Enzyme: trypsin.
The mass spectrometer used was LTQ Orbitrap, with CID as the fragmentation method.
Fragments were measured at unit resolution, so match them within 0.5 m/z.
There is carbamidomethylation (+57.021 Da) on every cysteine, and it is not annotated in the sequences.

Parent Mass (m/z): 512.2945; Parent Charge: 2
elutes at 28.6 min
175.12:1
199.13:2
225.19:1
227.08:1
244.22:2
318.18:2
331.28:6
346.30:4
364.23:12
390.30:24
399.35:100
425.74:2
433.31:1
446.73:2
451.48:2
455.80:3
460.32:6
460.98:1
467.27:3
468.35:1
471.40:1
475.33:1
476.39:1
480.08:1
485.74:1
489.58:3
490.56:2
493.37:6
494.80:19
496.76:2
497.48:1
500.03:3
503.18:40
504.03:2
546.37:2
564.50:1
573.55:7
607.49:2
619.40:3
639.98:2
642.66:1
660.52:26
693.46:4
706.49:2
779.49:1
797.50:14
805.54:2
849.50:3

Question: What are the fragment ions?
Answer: y3 at 331.28; y4 at 460.32; y6 at 660.52; y7 at 797.50; y7^2+ at 399.35; y8^2+ at 455.80; b3 at 364.23; b6 at 693.46; b8 at 849.50; y7-H2O^2+ at 390.30; b3-H2O at 346.30; b5-H2O at 546.37; a2 at 199.13; precursor-H2O^2+ at 503.18

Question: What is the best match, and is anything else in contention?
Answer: LIHSIEGVR, probability 0.90

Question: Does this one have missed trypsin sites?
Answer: Zero missed sites.

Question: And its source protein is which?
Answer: 4-hydroxy-tetrahydrodipicolinate reductase (dapB, Q1MMY3), residues 24 to 32.

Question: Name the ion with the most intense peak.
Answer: For m/z 399.35, the assignment is y7^2+: the last 7 residues (HSIEGVR), charge 2+.

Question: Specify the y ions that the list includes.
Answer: y3, y4, y6, y7 and y8.